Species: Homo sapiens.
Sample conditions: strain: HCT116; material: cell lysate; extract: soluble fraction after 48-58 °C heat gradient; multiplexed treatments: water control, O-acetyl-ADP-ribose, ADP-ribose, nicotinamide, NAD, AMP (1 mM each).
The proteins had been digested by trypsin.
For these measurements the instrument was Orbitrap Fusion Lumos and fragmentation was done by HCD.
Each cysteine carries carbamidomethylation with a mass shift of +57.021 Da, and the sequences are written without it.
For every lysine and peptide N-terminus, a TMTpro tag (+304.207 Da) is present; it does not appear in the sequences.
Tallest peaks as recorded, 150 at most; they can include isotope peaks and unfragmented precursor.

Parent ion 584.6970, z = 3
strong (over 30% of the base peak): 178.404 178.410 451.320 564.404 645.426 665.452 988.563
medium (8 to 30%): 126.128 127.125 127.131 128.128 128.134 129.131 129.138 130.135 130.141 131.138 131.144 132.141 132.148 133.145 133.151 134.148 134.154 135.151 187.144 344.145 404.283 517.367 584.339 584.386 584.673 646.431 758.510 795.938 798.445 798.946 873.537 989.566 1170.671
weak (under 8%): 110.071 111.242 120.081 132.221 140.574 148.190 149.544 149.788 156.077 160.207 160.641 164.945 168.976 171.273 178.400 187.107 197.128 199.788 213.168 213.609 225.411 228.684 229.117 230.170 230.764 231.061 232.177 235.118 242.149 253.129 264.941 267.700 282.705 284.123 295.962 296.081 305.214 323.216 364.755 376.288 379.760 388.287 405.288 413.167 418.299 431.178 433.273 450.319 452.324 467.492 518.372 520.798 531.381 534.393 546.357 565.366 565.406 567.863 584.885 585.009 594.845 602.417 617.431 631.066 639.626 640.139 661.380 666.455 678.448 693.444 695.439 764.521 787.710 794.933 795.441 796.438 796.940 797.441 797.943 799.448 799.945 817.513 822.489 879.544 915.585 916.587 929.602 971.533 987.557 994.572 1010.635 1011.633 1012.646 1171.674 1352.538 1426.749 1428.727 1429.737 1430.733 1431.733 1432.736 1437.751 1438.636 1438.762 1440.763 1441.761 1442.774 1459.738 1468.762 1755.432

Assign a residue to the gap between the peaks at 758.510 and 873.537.
The spacing comes out at 115.027. That corresponds to aspartate (D), residue mass 115.027.

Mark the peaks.
y1 (451.32), b3 (645.43), b6 (988.56), y2 (564.40), y3 (665.45), b2 (517.37), b1 (404.28), reporter (131.14), reporter (128.13), reporter (129.13), reporter (130.14), reporter (127.13), reporter (132.14), reporter (132.15), reporter (133.15), reporter (131.14), reporter (133.15), reporter (135.15), reporter (129.14), reporter (128.13), reporter (126.13), reporter (130.14), reporter (134.15), reporter (127.13), reporter (134.15), b6 M+1 (989.57), b5 (873.54), b4 (758.51), b8-18 (1170.67), internal IDD (344.15), b3 M+1 (646.43), y1 M+1 (452.32), y3 M+1 (666.46), tag ion (305.21), y2 M+1 (565.41), y5 (879.54), internal LQ (242.15), a1 (376.29), b6-17 (971.53), y4 (764.52), a3 (617.43), b2 M+1 (518.37), internal DD (231.06), y6 (994.57), internal DDVT (431.18), b8-18 M+1 (1171.67), internal ID (229.12), y2^2 (282.71), b1 M+1 (405.29)

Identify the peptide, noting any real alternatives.
VLQIDDVTIK
Conf.: 99%
Runners-up: -

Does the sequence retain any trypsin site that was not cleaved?
None.

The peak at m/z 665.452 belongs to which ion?
The ion y3 accounts for m/z 665.452: the last 3 residues (TIK), charge 1+.

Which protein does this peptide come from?
Condensin complex subunit 3 (NCAPG, Q9BPX3), residues 629 to 638.